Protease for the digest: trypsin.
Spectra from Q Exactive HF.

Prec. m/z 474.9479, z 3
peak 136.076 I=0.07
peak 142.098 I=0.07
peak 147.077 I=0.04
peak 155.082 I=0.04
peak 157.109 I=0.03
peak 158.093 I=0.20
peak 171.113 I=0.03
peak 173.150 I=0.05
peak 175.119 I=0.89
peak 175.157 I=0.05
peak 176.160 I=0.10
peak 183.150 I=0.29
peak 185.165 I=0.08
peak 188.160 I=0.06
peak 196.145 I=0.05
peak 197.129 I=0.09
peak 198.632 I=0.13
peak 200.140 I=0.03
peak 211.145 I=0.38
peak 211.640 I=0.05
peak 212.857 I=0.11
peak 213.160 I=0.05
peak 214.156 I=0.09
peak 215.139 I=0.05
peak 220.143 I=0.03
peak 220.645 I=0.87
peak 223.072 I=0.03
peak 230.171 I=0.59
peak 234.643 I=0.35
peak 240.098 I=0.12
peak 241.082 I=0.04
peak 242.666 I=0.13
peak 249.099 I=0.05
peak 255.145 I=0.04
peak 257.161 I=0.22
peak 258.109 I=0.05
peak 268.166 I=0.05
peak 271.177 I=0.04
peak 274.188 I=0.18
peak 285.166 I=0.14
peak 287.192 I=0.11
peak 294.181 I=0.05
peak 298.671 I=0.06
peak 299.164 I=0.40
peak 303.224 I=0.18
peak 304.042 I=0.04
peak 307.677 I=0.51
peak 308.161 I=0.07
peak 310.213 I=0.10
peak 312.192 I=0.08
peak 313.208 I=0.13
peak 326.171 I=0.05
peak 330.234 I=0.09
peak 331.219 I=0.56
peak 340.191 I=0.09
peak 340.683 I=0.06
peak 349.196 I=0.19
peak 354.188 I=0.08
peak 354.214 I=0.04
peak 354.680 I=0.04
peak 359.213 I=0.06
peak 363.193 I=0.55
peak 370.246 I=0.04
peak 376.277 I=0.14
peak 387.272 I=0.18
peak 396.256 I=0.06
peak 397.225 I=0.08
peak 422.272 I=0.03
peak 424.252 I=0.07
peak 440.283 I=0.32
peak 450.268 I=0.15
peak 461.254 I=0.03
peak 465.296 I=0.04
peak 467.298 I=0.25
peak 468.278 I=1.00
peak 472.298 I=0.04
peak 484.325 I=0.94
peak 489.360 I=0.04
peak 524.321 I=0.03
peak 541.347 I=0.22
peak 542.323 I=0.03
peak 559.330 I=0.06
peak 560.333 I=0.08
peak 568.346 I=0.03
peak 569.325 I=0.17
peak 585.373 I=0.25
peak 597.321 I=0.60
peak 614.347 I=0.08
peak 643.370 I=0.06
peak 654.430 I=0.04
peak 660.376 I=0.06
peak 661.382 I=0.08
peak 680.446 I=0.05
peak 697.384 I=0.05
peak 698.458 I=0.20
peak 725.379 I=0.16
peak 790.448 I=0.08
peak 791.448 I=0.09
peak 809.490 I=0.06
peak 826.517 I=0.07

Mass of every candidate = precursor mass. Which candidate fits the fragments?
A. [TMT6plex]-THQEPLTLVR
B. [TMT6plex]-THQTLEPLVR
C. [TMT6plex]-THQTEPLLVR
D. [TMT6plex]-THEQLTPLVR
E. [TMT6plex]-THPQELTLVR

Candidate D.

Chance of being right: 0.99
Labelled peaks: 157.11 -> y1-H2O; 158.09 -> y1-NH3; 175.12 -> y1; 183.15 -> internal-PL-CO; 185.17 -> internal-LV-CO; 197.13 -> internal-LT-H2O; 211.15 -> internal-PL; 213.16 -> internal-LV; 215.14 -> internal-LT; 230.17 -> whole tag; 234.64 -> b2++; 240.10 -> internal-EQ-H2O; 242.67 -> y4++; 257.16 -> y2-NH3; 258.11 -> internal-EQ; 274.19 -> y2; 294.18 -> internal-LTP-H2O; 299.16 -> b3++; 303.22 -> a1; 310.21 -> internal-PLV; 312.19 -> internal-LTP; 331.22 -> b1; 354.19 -> b4-H2O++; 354.68 -> b4-NH3++; 363.19 -> b4++; 370.25 -> y3-NH3; 387.27 -> y3; 440.28 -> a2; 450.27 -> b2-H2O; 461.25 -> b6-H2O++; 467.30 -> y4-NH3; 468.28 -> b2; 484.33 -> y4; 568.35 -> y5-NH3; 569.33 -> a3; 585.37 -> y5; 597.32 -> b3; 680.45 -> y6-H2O; 697.38 -> a4; 698.46 -> y6; 725.38 -> b4; 809.49 -> y7-NH3; 826.52 -> y7